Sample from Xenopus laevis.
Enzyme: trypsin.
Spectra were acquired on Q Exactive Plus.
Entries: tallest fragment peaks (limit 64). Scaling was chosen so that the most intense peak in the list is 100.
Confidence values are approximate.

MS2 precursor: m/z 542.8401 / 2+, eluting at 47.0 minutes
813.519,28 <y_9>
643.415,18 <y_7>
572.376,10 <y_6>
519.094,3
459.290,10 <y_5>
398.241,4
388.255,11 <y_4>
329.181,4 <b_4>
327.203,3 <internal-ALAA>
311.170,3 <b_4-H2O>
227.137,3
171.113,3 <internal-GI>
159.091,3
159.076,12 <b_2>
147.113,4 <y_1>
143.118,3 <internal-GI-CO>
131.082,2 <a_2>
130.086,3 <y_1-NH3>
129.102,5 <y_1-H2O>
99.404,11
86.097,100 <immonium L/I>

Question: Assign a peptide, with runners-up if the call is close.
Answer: TGIGLALAAAVK
Assignment confidence: near certain

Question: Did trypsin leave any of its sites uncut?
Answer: None present.

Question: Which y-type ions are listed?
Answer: y1, y4, y5, y6, y7 and y9.

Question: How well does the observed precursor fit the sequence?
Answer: The calculated m/z equals 542.8399; accordingly, the error equals +0.4 ppm.

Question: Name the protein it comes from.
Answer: Cystathionine beta-synthase (cbs.L, Q7ZXW6), residues 146 to 157; the same sequence is also encoded elsewhere (other genes: 3).